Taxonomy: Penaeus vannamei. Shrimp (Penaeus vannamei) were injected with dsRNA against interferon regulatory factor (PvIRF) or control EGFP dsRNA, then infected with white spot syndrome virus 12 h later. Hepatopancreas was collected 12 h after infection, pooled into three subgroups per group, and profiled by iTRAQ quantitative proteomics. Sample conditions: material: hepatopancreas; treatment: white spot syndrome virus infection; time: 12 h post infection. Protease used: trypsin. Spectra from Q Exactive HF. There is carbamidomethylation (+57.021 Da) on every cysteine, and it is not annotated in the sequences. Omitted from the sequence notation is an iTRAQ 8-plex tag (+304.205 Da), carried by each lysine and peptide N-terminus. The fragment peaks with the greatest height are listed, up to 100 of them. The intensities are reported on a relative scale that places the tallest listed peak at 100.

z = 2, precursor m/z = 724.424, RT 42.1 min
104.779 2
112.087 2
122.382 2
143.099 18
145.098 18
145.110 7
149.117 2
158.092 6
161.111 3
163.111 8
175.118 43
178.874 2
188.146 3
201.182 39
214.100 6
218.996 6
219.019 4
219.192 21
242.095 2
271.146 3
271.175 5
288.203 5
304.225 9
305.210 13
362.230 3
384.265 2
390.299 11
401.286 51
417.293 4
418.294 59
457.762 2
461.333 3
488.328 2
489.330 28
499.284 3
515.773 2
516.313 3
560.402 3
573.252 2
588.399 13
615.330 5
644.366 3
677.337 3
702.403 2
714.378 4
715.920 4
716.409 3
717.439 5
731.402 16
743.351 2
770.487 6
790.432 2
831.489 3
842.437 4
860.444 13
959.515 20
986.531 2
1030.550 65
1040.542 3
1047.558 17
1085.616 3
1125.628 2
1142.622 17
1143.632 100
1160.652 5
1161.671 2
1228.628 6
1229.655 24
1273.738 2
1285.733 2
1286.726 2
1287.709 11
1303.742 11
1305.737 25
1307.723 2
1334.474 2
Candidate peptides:
#1 LAVENTDLLR | 99%
Formula: C56[13C]7H110N17[15N]O20 | Cleavages seen: 9 of 9 | Measured neutral mass: 1446.833 Da
Peak assignments: 112.09 imm. R-NH3; 158.09 y1-NH3; 175.12 y1; 271.18 y2-NH3; 288.20 y2; 305.21 whole tag; 384.27 y3-NH3; 390.30 a1; 401.29 y3; 418.29 b1; 461.33 a2; 489.33 b2; 499.28 y4-NH3; 515.77 y9++; 516.31 y4; 560.40 a3; 588.40 b3; 714.38 y6-NH3; 715.92 parent-NH3++; 717.44 b4; 731.40 y6; 831.49 b5; 842.44 y7-H2O; 860.44 y7; 959.52 y8; 1030.55 y9; 1047.56 b7; 1142.62 b8-H2O; 1143.63 b8-NH3; 1160.65 b8; 1273.74 b9